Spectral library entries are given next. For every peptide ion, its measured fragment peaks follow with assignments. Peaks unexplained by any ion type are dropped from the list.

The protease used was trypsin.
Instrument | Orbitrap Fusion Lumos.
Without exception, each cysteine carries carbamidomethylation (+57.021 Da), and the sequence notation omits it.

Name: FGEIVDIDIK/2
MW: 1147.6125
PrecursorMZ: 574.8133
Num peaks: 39
102.055 90 imm E
120.081 999 imm F
129.102 63 y1-H2O
130.086 50 y1-NH3
147.113 119 y1
177.102 169 a2
185.165 28 IV-CO internal
187.071 85 GE internal
187.107 11 VD-CO internal
201.123 39 DI-CO internal
205.097 522 b2
213.159 39 IV internal
215.103 47 VD internal
215.139 69 EI-CO internal
229.118 48 DI internal
242.187 26 y2-H2O
243.134 43 EI internal
260.197 354 y2
300.155 102 GEI internal
306.144 61 a3
328.185 90 IVD internal
334.139 559 b3
342.203 20 EIV internal
344.145 135 DID internal
375.223 193 y3
399.223 27 GEIV internal
419.229 77 a4
443.213 212 VDID internal
447.223 66 b4
457.230 76 EIVD internal
488.307 233 y4
603.334 395 y5
661.317 25 b6
702.402 630 y6
815.486 385 y7
926.522 36 y8-H2O
944.526 172 y8
983.538 21 y9-H2O
1001.549 441 y9
Estimated confidence: very strong

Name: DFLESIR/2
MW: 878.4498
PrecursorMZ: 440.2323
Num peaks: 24
120.081 179 imm F
158.093 33 y1-NH3
173.128 32 SI-CO internal
175.119 141 y1
201.123 29 SI internal
215.138 27 LE-CO internal
235.107 999 a2
243.133 37 LE internal
245.092 23 b2-H2O
263.102 184 b2
271.176 30 y2-NH3
288.203 30 y2
309.184 10 y5^2
312.154 34 LES-H2O internal
330.166 37 LES internal
358.209 29 y3-NH3
375.234 268 y3
376.187 12 b3
486.267 72 y4-H2O
487.254 26 y4-NH3
504.276 566 y4
599.350 22 y5-H2O
600.336 23 y5-NH3
617.360 810 y5
Estimated confidence: very strong

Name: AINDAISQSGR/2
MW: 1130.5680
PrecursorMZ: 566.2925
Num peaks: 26
157.133 744 a2
175.118 33 y1
185.128 232 b2
201.123 32 IS internal
202.082 36 ND-CO internal
228.134 36 IN internal
230.077 163 ND internal
232.139 42 y2
299.171 43 b3
301.113 212 NDA internal
319.172 98 y3
397.170 76 b4-NH3
414.198 111 b4
447.229 70 y4
468.209 44 b5-NH3
485.236 87 b5
517.233 48 y5-NH3
534.262 856 y5
629.329 30 y6-H2O
647.346 599 y6
718.388 575 y7
815.393 48 y8-H2O
833.409 498 y8
929.438 29 y9-H2O
930.428 176 y9-NH3
947.452 999 y9
Estimated confidence: very strong

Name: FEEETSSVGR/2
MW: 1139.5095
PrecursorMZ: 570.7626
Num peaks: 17
102.054 60 imm E
120.081 527 imm F
175.118 53 y1
232.140 68 y2
249.123 584 a2
277.118 368 b2
331.209 69 y3
406.160 56 b3
418.241 99 y4
505.272 229 y5
606.320 471 y6
717.350 53 y7-H2O
735.362 355 y7
846.396 174 y8-H2O
864.403 999 y8
975.429 62 y9-H2O
993.450 193 y9
Estimated confidence: very strong

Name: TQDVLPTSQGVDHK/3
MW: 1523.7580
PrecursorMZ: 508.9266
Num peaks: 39
101.071 70 imm Q
110.071 49 imm H
129.102 97 y1-H2O
130.086 128 y1-NH3
147.113 70 y1
157.097 42 GV internal
171.113 66 PT-CO internal
181.096 36 PT-H2O internal
187.108 155 DV-CO internal
199.108 55 PT internal
212.102 41 b2-H2O
215.102 222 DV internal
216.099 42 SQ internal
230.113 228 b2
266.161 85 y2-H2O
284.171 252 y2
328.187 40 DVL internal
333.664 40 y6-NH3^2
345.140 173 b3
381.188 42 y3-H2O
399.195 80 y3
416.213 41 a4
427.179 56 b4-NH3
444.207 125 b4
539.281 37 b5-H2O
540.268 36 b5-NH3
555.287 272 y5
557.293 141 b5
666.317 116 y6-NH3
683.344 56 y6
752.359 53 y7-H2O
770.377 302 y7
853.411 47 y8-H2O
871.428 152 y8
950.468 210 y9-H2O
951.458 67 y9-NH3
968.477 999 y9
1063.553 63 y10-H2O
1081.558 145 y10
Estimated confidence: very strong